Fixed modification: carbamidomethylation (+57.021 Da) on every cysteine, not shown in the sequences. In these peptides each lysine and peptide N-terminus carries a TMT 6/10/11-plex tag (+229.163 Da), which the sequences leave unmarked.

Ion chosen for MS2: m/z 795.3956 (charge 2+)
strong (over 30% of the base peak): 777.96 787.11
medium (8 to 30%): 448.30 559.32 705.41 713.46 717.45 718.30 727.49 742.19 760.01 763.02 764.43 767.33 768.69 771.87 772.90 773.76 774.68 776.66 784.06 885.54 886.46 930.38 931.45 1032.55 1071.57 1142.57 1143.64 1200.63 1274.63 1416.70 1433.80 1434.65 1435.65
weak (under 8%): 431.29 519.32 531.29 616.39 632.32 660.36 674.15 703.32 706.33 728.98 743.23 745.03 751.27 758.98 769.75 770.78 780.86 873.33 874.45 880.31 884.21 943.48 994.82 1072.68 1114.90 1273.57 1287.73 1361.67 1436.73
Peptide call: SNQTGPAWAGSER [confident, 99%]
PTMs: only the fixed ones | Molecular formula: C64[13C]4H105N20[15N]O23 | Error: -1.9 ppm | Bonds covered: 8 of 12 | Protein match: Eukaryotic translation initiation factor 2 subunit 2 (Eif2s2, A6KI11)
Fragment assignments: 431.29 is b2, 448.30 is y4, 519.32 is y5, 531.29 is a3, 559.32 is b3, 632.32 is a4, 660.36 is b4, 705.41 is y6, 717.45 is b5, 873.33 is y8, 885.54 is b7, 930.38 is y9, 1071.57 is b8, 1072.68 is b8 13C, 1142.57 is b9, 1273.57 is y12

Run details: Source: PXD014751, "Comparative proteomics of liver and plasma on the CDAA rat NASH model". Taxon: Rattus norvegicus. Sample details: strain: Han Wistar (RjHan:WI); time: 12 weeks on diet; diet: CDAA and CSAA animals mixed in one TMT plex. The digestion used trypsin. Mass spectrometer Orbitrap Fusion Lumos, fragmentation CID. The fragment scans are low resolution (about ±0.5 m/z).